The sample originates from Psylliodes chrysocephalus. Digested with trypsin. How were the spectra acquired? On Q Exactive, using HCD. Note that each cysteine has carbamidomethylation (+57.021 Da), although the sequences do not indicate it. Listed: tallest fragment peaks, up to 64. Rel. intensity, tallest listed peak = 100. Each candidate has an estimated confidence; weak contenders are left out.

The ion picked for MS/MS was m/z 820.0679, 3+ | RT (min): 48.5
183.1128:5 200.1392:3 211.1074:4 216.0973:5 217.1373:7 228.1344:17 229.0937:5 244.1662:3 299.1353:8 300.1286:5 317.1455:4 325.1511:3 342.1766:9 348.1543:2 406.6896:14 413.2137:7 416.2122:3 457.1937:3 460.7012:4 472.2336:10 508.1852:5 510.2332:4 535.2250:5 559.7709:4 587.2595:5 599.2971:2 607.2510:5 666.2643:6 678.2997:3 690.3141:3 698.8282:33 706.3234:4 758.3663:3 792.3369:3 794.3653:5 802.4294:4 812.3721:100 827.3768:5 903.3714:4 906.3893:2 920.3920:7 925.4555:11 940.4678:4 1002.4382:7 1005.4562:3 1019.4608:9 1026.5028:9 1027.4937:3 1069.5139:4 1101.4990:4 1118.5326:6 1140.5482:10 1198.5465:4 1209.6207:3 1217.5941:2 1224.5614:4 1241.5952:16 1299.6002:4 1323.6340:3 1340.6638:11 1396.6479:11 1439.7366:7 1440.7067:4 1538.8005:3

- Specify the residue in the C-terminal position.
  That is lysine (K).

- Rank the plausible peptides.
  INNACFEAVVVTNTIPQDGHMK (99%)

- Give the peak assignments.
  812.3721  y7
228.1344  b2
1241.5952  y11
406.6896  y7 2+
1340.6638  y12
925.4555  y8
1140.5482  y10
472.2336  y4
1019.4608  b9
1026.5028  y9
342.1766  b3
299.1353  int TNT-H2O
920.3920  b8
1439.7366  y13
413.2137  b4
1002.4382  b9-NH3
1118.5326  b10
666.2643  int PQDGHM
300.1286  int NNA
794.3653  y7-H2O
229.0937  int NN
535.2250  int PQDGH
508.1852  int ACFE
587.2595  y5
216.0973  int TN
903.3714  b8-NH3
211.1074  b2-NH3
317.1455  int TNT
1224.5614  y11-NH3
1101.4990  b10-NH3
1323.6340  y12-NH3
200.1392  a2
325.1511  b3-NH3
416.2122  int VTNT
1538.8005  y14
1217.5941  b11
348.1543  int FEA

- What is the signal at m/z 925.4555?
  m/z 925.4555 is y8: the last 8 residues (IPQDGHMK), charge 1+.

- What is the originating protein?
  ribose-phosphate diphosphokinase (PSYICH_LOCUS4971, A0A9P0CKQ8), residues 329 to 350.